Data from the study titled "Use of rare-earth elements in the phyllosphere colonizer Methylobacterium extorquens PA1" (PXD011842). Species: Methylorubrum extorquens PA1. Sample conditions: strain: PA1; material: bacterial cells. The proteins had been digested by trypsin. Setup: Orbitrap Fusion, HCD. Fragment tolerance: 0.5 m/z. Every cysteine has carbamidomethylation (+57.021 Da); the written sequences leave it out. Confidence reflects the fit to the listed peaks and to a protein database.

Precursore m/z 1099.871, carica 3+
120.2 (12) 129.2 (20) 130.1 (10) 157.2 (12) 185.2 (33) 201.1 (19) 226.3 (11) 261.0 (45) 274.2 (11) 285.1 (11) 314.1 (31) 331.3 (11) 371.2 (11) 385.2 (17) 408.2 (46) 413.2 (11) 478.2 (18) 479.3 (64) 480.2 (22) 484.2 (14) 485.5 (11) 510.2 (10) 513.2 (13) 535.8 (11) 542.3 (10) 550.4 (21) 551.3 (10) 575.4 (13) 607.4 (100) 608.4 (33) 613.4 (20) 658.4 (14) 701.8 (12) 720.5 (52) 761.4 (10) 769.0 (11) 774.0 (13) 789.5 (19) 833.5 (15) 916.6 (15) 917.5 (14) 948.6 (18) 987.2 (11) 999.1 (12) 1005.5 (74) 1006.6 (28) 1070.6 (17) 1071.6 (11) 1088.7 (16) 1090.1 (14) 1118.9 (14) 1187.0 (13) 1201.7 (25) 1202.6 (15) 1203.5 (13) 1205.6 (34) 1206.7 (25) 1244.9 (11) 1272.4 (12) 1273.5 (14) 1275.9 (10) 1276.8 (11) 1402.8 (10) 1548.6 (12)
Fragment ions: 261.0 y2 +NK, 408.2 y3 +F, 479.3 y4 +A, 550.4 y5 +A, 607.4 y6 +G, 720.5 y7 +L, 833.5 y8 +I, 948.6 y9 +D, 1005.5 y10 +G, 1205.6 y12 +SL, 1276.8 y13 +A, 185.2 b2 +AL, 314.1 b3 +E, 413.2 b4 +V, 484.2 b5 +A, 613.4 b6 +E, 1070.6 b10, 535.8 b10^2, 1201.7 b11 +M, 129.2 y1-H2O, 1402.8 y15-H2O, 157.2 a2, 385.2 a4, 120.2 Imm-F, 480.2 y4 13C, 551.3 y5 13C, 608.4 y6 13C, 1006.6 y10 13C, 1071.6 b10 13C, 1202.6 b11 13C, 1206.7 y12 13C
Putative peptide: ALEVAEEKEAMAQFGSADSGASLGDILGAAFNK
Estimated confidence: 99%
Mods: none | Monoisotopic mass: 3296.5871 Da | Intensity explained: 67% | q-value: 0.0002 | Organism: Methylorubrum extorquens